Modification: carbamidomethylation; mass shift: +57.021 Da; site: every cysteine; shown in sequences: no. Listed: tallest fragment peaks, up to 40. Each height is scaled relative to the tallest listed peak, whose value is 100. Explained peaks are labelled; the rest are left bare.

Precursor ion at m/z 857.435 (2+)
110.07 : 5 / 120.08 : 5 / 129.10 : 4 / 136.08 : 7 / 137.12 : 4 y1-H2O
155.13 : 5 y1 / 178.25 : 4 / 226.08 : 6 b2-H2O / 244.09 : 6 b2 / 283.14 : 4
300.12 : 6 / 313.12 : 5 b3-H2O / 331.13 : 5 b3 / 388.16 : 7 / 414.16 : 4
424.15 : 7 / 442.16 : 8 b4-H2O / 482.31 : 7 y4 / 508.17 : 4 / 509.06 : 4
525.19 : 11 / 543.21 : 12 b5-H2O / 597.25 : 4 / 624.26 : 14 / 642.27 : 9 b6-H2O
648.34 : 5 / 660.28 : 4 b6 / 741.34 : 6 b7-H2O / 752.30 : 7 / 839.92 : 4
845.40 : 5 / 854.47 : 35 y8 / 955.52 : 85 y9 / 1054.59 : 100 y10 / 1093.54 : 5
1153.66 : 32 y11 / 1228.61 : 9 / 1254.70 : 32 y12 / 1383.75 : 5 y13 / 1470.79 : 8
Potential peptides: {"ENSETVVTGSLDDLVK(+8.01)": "99%"}
PTMs: a heavy SILAC label on K16
Formula: C65[13C]6H120N16[15N]2O30
Theoretical neutral mass: 1712.8560 Da
Intensity explained: 73%
Order not shown by the fragments: E1-N2, G9-D12, D13-V15

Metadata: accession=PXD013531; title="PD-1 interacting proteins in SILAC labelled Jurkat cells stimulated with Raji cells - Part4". organism=Homo sapiens. Recorded for this sample: strain: Jurkat T cells with heavy-labelled Raji B cells; material: PD-1-OST affinity-purified complexes from cell lysate; extract: Strep-Tactin affinity purification. The peptides come from proteins digested with trypsin. The instrument in this experiment was Orbitrap Fusion Lumos. Fragment peaks have been charge-reduced to 1+ wherever their charge could be determined.